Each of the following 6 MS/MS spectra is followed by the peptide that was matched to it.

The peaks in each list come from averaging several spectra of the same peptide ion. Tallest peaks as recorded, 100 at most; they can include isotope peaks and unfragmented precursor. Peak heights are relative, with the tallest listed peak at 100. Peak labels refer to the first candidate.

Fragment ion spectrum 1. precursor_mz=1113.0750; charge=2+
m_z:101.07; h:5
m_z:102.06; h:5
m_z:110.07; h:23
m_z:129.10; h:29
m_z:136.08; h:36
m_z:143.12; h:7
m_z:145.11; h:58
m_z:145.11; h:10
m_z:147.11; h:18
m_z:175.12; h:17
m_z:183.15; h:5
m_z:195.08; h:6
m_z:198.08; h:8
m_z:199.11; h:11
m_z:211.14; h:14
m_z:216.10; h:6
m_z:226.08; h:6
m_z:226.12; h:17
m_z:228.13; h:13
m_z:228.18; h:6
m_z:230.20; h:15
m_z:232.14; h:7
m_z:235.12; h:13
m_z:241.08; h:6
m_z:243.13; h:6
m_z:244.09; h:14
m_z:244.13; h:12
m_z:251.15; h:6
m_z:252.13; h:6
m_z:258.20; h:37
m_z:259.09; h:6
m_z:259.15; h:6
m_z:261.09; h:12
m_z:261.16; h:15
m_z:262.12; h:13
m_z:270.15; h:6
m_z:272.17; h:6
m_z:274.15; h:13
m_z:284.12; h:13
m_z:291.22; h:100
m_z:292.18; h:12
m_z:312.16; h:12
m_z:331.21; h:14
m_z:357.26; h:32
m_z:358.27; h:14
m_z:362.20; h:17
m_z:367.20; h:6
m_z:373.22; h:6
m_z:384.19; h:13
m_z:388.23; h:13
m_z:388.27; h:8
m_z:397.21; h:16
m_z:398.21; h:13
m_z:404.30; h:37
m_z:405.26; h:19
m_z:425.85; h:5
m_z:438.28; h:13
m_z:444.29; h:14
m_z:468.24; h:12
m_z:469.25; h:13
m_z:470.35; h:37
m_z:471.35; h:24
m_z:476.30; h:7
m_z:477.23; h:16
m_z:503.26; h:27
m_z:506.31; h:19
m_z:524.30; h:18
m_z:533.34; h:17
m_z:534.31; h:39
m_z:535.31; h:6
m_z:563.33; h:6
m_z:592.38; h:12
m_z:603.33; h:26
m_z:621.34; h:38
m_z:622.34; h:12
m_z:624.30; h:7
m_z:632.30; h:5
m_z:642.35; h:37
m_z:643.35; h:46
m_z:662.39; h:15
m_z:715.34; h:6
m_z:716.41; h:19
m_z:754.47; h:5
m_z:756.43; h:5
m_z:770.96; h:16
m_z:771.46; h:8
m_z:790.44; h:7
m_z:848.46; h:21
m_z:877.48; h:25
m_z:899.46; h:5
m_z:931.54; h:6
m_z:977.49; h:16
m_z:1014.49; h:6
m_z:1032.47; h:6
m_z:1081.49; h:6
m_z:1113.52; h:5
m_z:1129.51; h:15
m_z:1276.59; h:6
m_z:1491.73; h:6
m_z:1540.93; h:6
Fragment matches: 291.22 -> y1 | 404.30 -> y2 | 533.34 -> y3 | 662.39 -> y4 | 790.44 -> y5 | 877.48 -> y6 | 1491.73 -> y11 | 258.20 -> b1 | 405.26 -> b2 | 534.31 -> b3 | 621.34 -> b4 | 848.46 -> b6 | 977.49 -> b7 | 603.33 -> b4-H2O | 716.41 -> b5-H2O | 230.20 -> a1 | 506.31 -> a3 | 477.23 -> int. FESI | 101.07 -> imm Q | 102.06 -> imm E | 145.11 -> intact tag | 535.31 -> b3 isotope | 622.34 -> b4 isotope
Rank 1: (itraq4)-LFESINEEELSQEELK(itraq4) [near certain, 99%]

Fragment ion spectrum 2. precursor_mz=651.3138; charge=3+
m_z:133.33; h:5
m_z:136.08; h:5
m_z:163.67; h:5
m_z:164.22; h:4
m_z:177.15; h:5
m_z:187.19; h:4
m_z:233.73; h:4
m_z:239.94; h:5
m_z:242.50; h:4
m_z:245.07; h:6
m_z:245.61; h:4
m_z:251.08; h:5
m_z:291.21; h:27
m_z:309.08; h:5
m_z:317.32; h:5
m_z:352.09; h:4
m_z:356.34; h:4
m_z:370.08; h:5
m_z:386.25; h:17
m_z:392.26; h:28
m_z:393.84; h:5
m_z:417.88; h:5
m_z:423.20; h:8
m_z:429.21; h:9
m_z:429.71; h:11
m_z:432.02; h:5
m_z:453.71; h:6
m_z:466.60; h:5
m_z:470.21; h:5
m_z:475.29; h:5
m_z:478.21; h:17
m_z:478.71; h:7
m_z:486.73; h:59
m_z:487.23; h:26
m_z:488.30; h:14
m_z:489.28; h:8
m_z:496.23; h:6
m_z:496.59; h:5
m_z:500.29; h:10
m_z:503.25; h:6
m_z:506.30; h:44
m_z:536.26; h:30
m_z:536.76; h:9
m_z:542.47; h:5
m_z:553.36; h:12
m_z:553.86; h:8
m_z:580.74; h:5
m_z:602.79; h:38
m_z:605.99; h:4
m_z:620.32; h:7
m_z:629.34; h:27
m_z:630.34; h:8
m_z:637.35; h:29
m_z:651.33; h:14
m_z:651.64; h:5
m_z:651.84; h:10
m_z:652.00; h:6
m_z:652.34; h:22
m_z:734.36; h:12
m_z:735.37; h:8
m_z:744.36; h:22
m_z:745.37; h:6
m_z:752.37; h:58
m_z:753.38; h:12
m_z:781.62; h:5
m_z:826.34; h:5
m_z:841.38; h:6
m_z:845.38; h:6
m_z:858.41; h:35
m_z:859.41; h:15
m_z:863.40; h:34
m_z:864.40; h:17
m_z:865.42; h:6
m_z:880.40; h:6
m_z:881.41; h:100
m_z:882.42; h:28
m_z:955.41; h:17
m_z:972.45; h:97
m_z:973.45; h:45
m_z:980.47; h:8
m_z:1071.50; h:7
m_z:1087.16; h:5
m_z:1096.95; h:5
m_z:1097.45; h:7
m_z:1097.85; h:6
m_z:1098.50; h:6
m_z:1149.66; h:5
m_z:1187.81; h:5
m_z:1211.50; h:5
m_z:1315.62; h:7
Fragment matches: 291.21 -> y1 | 392.26 -> y2 | 506.30 -> y3 | 637.35 -> y4 | 752.37 -> y5 | 881.41 -> y6 | 386.25 -> b2 | 500.29 -> b3 | 629.34 -> b4 | 744.36 -> b5 | 858.41 -> b6 | 972.45 -> b7 | 488.30 -> y3-H2O | 489.28 -> y3-NH3 | 620.32 -> y4-NH3 | 734.36 -> y5-H2O | 863.40 -> y6-H2O | 841.38 -> b6-NH3 | 245.07 -> int. ED | 630.34 -> b4 isotope | 735.37 -> y5-H2O isotope | 745.37 -> b5 isotope | 753.38 -> y5 isotope | 859.41 -> b6 isotope | 864.40 -> y6-H2O isotope | 865.42 -> y6-H2O 2nd isotope | 882.42 -> y6 isotope | 973.45 -> b7 isotope
Rank 1: (itraq4)-LQNEDNNVEDMNTK(itraq4) [near certain, 99%]

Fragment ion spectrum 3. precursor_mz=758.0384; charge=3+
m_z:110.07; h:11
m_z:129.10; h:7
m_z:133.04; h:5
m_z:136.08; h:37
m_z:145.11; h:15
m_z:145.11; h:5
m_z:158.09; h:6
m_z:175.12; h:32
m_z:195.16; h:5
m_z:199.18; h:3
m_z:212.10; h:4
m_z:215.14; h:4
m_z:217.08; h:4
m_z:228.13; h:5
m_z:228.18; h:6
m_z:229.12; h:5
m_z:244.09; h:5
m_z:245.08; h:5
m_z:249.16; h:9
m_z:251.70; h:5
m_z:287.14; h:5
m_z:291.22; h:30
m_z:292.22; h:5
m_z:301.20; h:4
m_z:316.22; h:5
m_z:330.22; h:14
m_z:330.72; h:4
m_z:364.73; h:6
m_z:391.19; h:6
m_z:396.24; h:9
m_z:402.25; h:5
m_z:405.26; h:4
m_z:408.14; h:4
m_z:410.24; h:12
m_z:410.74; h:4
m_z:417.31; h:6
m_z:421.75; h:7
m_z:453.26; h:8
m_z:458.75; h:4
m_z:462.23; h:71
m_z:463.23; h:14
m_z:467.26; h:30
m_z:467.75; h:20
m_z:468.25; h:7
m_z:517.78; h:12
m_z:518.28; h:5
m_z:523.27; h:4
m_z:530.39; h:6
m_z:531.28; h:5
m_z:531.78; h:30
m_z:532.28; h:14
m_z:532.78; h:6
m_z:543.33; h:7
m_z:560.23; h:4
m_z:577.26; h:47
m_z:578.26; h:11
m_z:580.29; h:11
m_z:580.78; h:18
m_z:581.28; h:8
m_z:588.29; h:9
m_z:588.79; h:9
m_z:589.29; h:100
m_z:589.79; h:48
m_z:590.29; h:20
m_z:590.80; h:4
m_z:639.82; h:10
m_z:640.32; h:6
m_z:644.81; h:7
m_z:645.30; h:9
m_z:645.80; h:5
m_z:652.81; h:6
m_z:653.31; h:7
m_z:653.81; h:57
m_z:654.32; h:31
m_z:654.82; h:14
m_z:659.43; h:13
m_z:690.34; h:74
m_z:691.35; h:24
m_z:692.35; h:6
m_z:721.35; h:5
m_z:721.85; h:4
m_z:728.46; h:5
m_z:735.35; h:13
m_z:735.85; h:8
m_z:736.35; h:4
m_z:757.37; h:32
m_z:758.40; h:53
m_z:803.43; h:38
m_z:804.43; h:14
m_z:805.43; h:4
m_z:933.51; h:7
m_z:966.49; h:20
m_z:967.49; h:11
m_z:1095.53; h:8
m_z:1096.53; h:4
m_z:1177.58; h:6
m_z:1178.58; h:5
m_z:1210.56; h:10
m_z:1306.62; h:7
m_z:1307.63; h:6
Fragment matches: 175.12 -> y1 | 391.19 -> y3 | 462.23 -> y4 | 577.26 -> y5 | 690.34 -> y6 | 803.43 -> y7 | 966.49 -> y8 | 1095.53 -> y9 | 1210.56 -> y10 | 417.31 -> b1 | 530.39 -> b2 | 659.43 -> b3 | 330.22 -> b3(2+) | 410.24 -> b4(2+) | 933.51 -> b5 | 467.26 -> b5(2+) | 531.78 -> b6(2+) | 1177.58 -> b7 | 589.29 -> b7(2+) | 1306.62 -> b8 | 653.81 -> b8(2+) | 735.35 -> b9(2+) | 158.09 -> y1-NH3 | 287.14 -> y2-NH3 | 560.23 -> y5-NH3 | 458.75 -> b5-NH3(2+) | 523.27 -> b6-NH3(2+) | 580.29 -> b7-H2O(2+) | 580.78 -> b7-NH3(2+) | 644.81 -> b8-H2O(2+) | 645.30 -> b8-NH3(2+) | 217.08 -> int. SE | 229.12 -> int. LD | 244.09 -> int. NE | 245.08 -> int. ED | 408.14 -> int. DEY | 133.04 -> imm C(cam) | 136.08 -> imm Y | 145.11 -> intact tag | 330.72 -> b3(2+) isotope | 410.74 -> b4(2+) isotope | 463.23 -> y4 isotope | 467.75 -> b5(2+) isotope | 468.25 -> b5(2+) 2nd isotope | 532.28 -> b6(2+) isotope | 532.78 -> b6(2+) 2nd isotope | 578.26 -> y5 isotope | 581.28 -> b7-NH3(2+) isotope | 589.79 -> b7(2+) isotope | 590.29 -> b7(2+) 2nd isotope | 590.80 -> b7(2+) 3rd isotope | 645.80 -> b8-NH3(2+) isotope | 654.32 -> b8(2+) isotope | 654.82 -> b8(2+) 2nd isotope | 691.35 -> y6 isotope | 692.35 -> y6 2nd isotope | 735.85 -> b9(2+) isotope | 736.35 -> b9(2+) 2nd isotope | 804.43 -> y7 isotope | 805.43 -> y7 2nd isotope | 967.49 -> y8 isotope | 1096.53 -> y9 isotope | 1178.58 -> b7 isotope | 1307.63 -> b8 isotope
Rank 1: (itraq4)-K(itraq4)IEC(cam)NEDEYILDASER [near certain, 99%]

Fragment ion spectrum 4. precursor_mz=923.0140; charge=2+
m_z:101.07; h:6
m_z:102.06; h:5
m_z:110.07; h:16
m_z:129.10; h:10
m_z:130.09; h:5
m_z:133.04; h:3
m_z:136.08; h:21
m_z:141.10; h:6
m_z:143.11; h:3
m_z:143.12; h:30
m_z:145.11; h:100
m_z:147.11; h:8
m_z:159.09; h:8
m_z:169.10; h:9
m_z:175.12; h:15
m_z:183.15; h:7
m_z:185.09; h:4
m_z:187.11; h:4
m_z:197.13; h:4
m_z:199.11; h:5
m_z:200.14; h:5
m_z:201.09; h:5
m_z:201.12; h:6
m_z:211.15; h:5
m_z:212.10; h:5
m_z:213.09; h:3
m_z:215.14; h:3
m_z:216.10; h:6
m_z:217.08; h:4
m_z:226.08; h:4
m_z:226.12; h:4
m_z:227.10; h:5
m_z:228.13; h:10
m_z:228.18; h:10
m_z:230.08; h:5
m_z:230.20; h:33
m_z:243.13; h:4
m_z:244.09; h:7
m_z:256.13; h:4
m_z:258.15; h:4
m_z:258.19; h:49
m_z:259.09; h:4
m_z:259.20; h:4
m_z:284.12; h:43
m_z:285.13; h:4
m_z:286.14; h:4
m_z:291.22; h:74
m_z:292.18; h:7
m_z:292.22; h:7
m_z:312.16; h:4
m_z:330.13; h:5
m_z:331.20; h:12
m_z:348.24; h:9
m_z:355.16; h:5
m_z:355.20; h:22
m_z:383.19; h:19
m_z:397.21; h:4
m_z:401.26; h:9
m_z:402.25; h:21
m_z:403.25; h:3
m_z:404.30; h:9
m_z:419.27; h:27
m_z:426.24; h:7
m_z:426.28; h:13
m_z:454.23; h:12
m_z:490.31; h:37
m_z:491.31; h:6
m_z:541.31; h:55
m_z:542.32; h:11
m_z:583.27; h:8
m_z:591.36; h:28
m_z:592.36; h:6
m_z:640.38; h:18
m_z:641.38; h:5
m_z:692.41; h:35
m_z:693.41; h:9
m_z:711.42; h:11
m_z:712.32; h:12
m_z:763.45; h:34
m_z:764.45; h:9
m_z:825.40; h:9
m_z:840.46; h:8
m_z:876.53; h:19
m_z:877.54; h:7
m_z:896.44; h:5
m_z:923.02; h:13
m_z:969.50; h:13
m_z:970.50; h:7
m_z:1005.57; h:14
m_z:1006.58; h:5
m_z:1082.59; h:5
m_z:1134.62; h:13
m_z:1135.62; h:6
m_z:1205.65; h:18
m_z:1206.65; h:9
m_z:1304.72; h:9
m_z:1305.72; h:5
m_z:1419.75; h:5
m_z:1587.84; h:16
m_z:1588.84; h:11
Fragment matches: 291.22 -> y1 | 419.27 -> y2 | 490.31 -> y3 | 591.36 -> y4 | 692.41 -> y5 | 763.45 -> y6 | 876.53 -> y7 | 1005.57 -> y8 | 1134.62 -> y9 | 1205.65 -> y10 | 1304.72 -> y11 | 1419.75 -> y12 | 1587.84 -> y14 | 258.19 -> b1 | 426.28 -> b3 | 541.31 -> b4 | 640.38 -> b5 | 711.42 -> b6 | 840.46 -> b7 | 969.50 -> b8 | 1082.59 -> b9 | 401.26 -> y2-H2O | 402.25 -> y2-NH3 | 230.20 -> a1 | 923.02 -> precursor(2+) | 141.10 -> int. PA-CO | 169.10 -> int. PA | 201.09 -> int. AE | 215.14 -> int. EL-CO | 243.13 -> int. EL | 259.09 -> int. EE | 284.12 -> int. PAD | 286.14 -> int. ADV | 330.13 -> int. AEE | 383.19 -> int. PADV | 454.23 -> int. PADVA | 583.27 -> int. PADVAE | 101.07 -> imm Q | 102.06 -> imm E | 145.11 -> intact tag | 259.20 -> b1 isotope | 285.13 -> int. PAD isotope | 292.22 -> y1 isotope | 403.25 -> y2-NH3 isotope | 491.31 -> y3 isotope | 542.32 -> b4 isotope | 592.36 -> y4 isotope | 641.38 -> b5 isotope | 693.41 -> y5 isotope | 764.45 -> y6 isotope | 877.54 -> y7 isotope | 970.50 -> b8 isotope | 1006.58 -> y8 isotope | 1135.62 -> y9 isotope | 1206.65 -> y10 isotope | 1305.72 -> y11 isotope | 1588.84 -> y14 isotope
Rank 1: (itraq4)-LPADVAEELATTAQK(itraq4) [near certain, 99%]

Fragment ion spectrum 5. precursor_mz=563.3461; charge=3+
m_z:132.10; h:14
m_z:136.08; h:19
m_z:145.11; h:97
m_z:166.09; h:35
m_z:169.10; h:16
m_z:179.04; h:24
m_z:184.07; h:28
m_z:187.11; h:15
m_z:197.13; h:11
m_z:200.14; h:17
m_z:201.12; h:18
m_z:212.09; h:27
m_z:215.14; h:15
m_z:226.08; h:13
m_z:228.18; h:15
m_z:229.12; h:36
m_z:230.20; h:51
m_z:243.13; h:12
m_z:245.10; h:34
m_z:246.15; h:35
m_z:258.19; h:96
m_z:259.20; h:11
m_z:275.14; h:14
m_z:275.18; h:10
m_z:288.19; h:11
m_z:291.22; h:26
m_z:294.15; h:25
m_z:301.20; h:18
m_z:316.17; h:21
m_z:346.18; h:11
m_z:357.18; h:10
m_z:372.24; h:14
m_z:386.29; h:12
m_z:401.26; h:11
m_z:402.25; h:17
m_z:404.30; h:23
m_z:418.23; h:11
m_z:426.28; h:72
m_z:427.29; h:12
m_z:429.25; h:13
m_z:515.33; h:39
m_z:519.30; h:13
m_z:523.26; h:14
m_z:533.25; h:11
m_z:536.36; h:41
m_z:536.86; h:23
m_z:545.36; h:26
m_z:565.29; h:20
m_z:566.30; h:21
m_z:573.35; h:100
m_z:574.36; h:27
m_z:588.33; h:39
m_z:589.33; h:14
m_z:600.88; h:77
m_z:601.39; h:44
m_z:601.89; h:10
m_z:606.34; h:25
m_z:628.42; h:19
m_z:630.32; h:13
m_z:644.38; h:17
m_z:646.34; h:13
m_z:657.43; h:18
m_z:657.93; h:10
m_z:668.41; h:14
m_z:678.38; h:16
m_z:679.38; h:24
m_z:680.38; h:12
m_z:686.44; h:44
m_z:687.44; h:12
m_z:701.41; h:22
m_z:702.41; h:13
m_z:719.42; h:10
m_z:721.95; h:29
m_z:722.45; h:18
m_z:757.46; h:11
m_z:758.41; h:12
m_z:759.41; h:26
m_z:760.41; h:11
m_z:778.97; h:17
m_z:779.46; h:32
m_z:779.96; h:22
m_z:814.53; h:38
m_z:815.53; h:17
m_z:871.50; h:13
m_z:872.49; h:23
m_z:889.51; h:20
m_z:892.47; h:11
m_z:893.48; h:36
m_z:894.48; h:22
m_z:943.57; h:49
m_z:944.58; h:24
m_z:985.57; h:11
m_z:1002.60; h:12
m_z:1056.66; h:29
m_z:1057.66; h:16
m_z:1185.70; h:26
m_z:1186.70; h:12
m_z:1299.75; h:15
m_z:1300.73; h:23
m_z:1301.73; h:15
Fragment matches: 132.10 -> y1 | 246.15 -> y2 | 889.51 -> y6 | 1002.60 -> y7 | 258.19 -> b1 | 426.28 -> b3 | 573.35 -> b4 | 686.44 -> b5 | 536.36 -> b7(2+) | 600.88 -> b8(2+) | 657.43 -> b9(2+) | 721.95 -> b10(2+) | 778.97 -> b11(2+) | 229.12 -> y2-NH3 | 357.18 -> y3-H2O | 871.50 -> y6-H2O | 872.49 -> y6-NH3 | 985.57 -> y7-NH3 | 230.20 -> a1 | 545.36 -> a4 | 316.17 -> int. PAF | 429.25 -> int. PAFL | 515.33 -> int. LK(itraq4)E | 628.42 -> int. LLK(itraq4)E | 644.38 -> int. K(itraq4)EIE | 814.53 -> int. PAFLLK(itraq4) | 145.11 -> intact tag | 259.20 -> b1 isotope | 427.29 -> b3 isotope | 536.86 -> b7(2+) isotope | 574.36 -> b4 isotope | 601.39 -> b8(2+) isotope | 601.89 -> b8(2+) 2nd isotope | 657.93 -> b9(2+) isotope | 687.44 -> b5 isotope | 722.45 -> b10(2+) isotope | 815.53 -> int. PAFLLK(itraq4) isotope
Rank 1: (itraq4)-LPAFLLK(itraq4)EIENI [near certain, 99%]

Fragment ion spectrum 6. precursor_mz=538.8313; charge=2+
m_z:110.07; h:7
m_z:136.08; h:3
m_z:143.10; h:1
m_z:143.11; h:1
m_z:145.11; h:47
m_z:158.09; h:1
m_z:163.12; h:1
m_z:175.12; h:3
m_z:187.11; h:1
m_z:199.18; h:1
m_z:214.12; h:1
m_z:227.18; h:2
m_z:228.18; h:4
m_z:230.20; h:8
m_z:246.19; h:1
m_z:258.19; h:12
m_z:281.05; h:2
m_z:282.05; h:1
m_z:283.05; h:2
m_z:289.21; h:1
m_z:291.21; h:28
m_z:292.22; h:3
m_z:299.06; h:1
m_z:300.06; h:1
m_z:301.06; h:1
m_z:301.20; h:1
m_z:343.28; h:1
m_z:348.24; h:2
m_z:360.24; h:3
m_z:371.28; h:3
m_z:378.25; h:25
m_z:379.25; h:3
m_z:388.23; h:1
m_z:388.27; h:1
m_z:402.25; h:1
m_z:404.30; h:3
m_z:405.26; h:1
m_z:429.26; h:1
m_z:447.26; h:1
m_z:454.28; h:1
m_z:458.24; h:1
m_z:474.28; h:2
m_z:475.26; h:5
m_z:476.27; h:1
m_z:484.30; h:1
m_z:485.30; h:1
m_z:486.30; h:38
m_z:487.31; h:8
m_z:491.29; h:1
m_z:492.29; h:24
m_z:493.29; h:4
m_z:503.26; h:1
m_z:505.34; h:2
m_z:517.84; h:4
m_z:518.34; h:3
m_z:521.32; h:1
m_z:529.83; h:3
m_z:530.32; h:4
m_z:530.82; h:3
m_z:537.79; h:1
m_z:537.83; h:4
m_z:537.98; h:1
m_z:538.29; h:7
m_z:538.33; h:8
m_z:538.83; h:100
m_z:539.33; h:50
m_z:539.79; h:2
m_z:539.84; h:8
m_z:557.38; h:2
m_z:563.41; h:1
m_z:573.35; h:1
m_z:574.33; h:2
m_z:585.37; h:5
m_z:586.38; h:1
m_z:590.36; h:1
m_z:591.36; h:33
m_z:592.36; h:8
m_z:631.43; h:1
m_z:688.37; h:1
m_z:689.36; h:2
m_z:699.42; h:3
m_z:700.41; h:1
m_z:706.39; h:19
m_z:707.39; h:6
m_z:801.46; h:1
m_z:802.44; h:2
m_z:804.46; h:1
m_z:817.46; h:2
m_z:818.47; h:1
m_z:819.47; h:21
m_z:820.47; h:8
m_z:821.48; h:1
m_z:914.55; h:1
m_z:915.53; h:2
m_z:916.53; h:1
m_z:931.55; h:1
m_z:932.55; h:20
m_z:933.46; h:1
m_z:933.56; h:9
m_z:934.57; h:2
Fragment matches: 291.21 -> y1 | 378.25 -> y2 | 492.29 -> y3 | 591.36 -> y4 | 706.39 -> y5 | 819.47 -> y6 | 258.19 -> b1 | 371.28 -> b2 | 486.30 -> b3 | 585.37 -> b4 | 699.42 -> b5 | 360.24 -> y2-H2O | 474.28 -> y3-H2O | 475.26 -> y3-NH3 | 573.35 -> y4-H2O | 574.33 -> y4-NH3 | 688.37 -> y5-H2O | 689.36 -> y5-NH3 | 801.46 -> y6-H2O | 802.44 -> y6-NH3 | 230.20 -> a1 | 343.28 -> a2 | 557.38 -> a4 | 529.83 -> precursor-H2O(2+) | 530.32 -> precursor-NH3(2+) | 538.83 -> precursor(2+) | 214.12 -> int. VN | 145.11 -> intact tag | 292.22 -> y1 isotope | 379.25 -> y2 isotope | 476.27 -> y3-NH3 isotope | 487.31 -> b3 isotope | 493.29 -> y3 isotope | 530.82 -> precursor-NH3(2+) isotope | 539.33 -> precursor(2+) isotope | 539.84 -> precursor(2+) 2nd isotope | 586.38 -> b4 isotope | 592.36 -> y4 isotope | 700.41 -> b5 isotope | 707.39 -> y5 isotope | 820.47 -> y6 isotope | 821.48 -> y6 2nd isotope
Rank 1: (itraq4)-LLDVNSK(itraq4) [near certain, 99%]

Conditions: The material is from Plasmodium falciparum. MS/MS fragmentation: HCD.